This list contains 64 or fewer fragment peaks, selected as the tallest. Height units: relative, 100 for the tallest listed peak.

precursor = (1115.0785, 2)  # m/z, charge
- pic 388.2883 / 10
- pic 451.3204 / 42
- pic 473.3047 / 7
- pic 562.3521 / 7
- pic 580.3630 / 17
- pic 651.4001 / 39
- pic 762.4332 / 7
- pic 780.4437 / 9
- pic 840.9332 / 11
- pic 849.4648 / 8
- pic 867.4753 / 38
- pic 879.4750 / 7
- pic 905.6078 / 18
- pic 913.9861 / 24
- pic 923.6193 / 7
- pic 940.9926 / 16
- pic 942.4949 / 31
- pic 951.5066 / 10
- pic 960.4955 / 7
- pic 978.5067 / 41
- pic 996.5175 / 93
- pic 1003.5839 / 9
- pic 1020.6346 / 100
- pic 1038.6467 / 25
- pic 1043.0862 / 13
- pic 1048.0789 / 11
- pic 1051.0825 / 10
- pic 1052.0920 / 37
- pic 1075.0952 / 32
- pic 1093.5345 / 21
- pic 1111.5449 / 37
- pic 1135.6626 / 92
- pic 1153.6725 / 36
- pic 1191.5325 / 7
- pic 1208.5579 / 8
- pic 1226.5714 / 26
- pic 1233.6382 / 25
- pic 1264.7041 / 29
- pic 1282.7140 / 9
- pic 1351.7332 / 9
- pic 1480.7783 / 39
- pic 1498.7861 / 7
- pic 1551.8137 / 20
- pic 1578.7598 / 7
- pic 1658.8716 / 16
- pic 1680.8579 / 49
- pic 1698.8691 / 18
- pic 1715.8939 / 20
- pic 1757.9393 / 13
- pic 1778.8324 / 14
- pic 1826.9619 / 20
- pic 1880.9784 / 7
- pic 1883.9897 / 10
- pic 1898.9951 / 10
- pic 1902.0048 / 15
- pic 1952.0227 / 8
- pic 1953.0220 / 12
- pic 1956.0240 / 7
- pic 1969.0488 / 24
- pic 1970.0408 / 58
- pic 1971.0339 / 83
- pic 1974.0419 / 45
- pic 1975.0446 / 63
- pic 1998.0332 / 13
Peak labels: y(1) = 451.3204; b(2)-H3PO4 = 473.3047; y(2)-H2O = 562.3521; y(2) = 580.3630; y(3) = 651.4001; y(4)-H2O = 762.4332; y(4) = 780.4437; b(10)-H3PO4(2+) = 840.9332; y(5)-H2O = 849.4648; y(5) = 867.4753; y(10)(2+) = 879.4750; b(3)-H3PO4 = 905.6078; y(6)-H2O = 978.5067; y(6) = 996.5175; b(3) = 1003.5839; b(4)-H3PO4 = 1020.6346; y(7)-H2O = 1093.5345; y(7) = 1111.5449; b(5)-H3PO4 = 1135.6626; y(8)-H2O = 1208.5579; y(8) = 1226.5714; b(5) = 1233.6382; b(6)-H3PO4 = 1264.7041; b(7)-H3PO4 = 1351.7332; b(8)-H3PO4 = 1480.7783; b(9)-H3PO4 = 1551.8137; b(8) = 1578.7598; y(9) = 1658.8716; b(10)-H3PO4 = 1680.8579; y(10) = 1757.9393; b(10) = 1778.8324
Interpretation: (+304.21)-S(+79.97)VK(+304.21)DDESEAEK(+304.21), 99%
PTMs: a TMTpro tag on the N-terminus, phosphorylation on S1, a TMTpro tag on K3 and a TMTpro tag on K11; Formula: C73[13C]21H157N16[15N]6O36P; Monoisotopic mass: 2228.1395 Da; Mass error: +1.3 ppm; Bonds covered: 10 of 10; Protein match: RNA-binding protein musashi, putative (PF3D7_0916700, Q8I2Y5); Measured neutral mass: 2228.142 Da

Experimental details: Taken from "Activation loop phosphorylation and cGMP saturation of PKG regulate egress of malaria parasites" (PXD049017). The biological material was derived from Plasmodium falciparum 3D7. Experimental condition: strain: 3D7; material: schizonts; treatment: compound 2 for 2 h then washout for 15 min; extract: phosphopeptides (SMOAC TiO2 and Fe-NTA), high pH reversed-phase fraction; tmt mix: PKG-GFP control, pkg T695A and pkg T695E lines (rapamycin treated), 3 biological x 2 technical replicates; fraction: 4. The digestion used trypsin. Recorded with CID fragmentation (instrument: Orbitrap Eclipse).